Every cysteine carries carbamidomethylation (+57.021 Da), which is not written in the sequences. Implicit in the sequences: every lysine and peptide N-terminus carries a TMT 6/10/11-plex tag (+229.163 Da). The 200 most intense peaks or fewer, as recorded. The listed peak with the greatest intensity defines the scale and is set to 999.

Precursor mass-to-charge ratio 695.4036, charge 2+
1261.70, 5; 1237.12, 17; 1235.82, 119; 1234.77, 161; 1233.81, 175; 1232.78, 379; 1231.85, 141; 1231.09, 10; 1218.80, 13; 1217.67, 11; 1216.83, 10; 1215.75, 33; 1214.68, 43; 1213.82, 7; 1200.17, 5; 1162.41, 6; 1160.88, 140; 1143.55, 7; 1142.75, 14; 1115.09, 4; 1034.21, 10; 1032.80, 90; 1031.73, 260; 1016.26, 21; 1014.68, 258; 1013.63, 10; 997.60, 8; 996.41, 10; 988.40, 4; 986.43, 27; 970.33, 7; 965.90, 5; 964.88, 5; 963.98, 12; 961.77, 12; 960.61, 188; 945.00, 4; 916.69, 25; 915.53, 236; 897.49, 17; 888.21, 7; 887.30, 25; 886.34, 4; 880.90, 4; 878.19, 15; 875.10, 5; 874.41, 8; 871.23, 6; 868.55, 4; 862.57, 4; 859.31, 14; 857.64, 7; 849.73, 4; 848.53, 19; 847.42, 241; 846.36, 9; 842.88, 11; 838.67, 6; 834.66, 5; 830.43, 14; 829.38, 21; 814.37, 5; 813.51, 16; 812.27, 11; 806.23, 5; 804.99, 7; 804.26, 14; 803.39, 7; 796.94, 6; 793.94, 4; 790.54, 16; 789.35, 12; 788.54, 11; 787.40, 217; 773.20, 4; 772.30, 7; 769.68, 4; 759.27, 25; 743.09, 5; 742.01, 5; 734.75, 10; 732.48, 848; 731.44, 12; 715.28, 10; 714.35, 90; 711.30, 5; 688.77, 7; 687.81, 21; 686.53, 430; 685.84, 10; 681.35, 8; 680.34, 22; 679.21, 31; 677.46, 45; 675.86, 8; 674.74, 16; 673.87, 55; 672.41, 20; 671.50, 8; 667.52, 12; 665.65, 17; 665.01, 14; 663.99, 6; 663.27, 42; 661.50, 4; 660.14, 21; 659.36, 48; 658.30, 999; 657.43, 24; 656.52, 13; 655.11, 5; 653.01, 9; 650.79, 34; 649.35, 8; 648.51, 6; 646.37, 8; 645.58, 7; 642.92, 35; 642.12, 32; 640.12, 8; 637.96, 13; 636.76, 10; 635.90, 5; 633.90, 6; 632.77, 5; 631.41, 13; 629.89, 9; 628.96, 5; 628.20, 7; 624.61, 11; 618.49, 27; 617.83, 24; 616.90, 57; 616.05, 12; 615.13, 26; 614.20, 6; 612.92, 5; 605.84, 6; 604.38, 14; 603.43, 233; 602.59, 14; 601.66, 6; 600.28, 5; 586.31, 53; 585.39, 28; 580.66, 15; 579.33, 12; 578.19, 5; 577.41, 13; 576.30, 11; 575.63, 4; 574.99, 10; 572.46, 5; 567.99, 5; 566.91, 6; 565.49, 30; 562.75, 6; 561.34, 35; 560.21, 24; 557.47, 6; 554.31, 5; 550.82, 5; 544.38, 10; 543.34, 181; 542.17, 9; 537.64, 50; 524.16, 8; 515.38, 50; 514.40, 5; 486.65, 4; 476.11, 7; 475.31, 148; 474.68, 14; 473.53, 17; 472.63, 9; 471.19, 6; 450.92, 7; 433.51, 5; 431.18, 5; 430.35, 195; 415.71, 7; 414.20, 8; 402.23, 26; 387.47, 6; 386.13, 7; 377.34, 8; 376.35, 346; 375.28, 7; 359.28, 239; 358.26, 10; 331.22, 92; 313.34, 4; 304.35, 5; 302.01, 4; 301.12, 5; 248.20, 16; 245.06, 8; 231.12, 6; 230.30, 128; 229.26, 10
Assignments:
y1	376.35
y2	475.31
y3	603.43
y4	732.48
y5	847.42
y6	960.61
y7	1031.73
b1	359.28
b2	430.35
b3	543.34
b4	658.30
b5	787.40
b6	915.53
y3-H2O	585.39
a1	331.22
a2	402.23
a3	515.38
b7 or y7-NH3	1014.68
parent-H2O++	686.53
y1 isotope	377.34
b2 isotope	431.18
y2 isotope	476.11
b3 isotope	544.38
y3 isotope	604.38
b4 isotope	659.36
b5 isotope	788.54
y5 isotope	848.53
b6 isotope	916.69
y6 isotope	961.77
y7 isotope	1032.80
First choice: EALDEQVK
Certainty: 99%
Other candidates: none
Modifications: only the fixed ones
Monoisotopic mass: 1388.7917 Da
Intensity explained: 62%
Bonds covered: 7 of 7
Observed mass: 1388.793 Da

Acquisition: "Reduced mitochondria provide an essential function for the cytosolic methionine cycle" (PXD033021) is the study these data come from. The sample under study is from Paratrimastix pyriformis. Sample conditions: material: cells; tmt channels: differential centrifugation subcellular fractions (LOPIT). The proteins had been digested by trypsin. MS/MS on Orbitrap Fusion, fragmentation by CID. MS2 resolution: low (0.5 m/z tolerance).